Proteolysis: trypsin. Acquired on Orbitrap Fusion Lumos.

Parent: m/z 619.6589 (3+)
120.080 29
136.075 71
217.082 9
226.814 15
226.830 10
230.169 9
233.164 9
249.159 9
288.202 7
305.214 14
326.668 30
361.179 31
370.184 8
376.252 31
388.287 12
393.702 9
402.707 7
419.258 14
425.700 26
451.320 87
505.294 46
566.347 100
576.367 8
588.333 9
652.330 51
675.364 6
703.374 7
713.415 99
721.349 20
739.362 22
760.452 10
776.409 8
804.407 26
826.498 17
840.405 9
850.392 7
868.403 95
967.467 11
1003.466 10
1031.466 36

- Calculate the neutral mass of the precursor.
  1855.955 Da. Working: subtract the proton mass 1.00728 from the m/z, then multiply by 3.

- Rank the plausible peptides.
  [TMTpro]-AEM[Oxidation]SEYLFDK[TMTpro] [secure]

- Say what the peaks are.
  - y1, 451.320
- y2, 566.347
- y3, 713.415
- y4, 826.498
- b1, 376.252
- b2, 505.294
- b3, 652.330
- b4, 739.362
- b5, 868.403
- b6, 1031.466
- b3-CH4SO, 588.333
- b4-CH4SO, 675.364
- b4-H2O, 721.349
- b5-CH4SO, 804.407
- b5-H2O, 850.392
- b6-CH4SO, 967.467
- a5, 840.405
- a6, 1003.466
- int(SE), 217.082
- imm(F), 120.080
- imm(Y), 136.075
- tag ion, 305.214

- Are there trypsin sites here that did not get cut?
  No, none.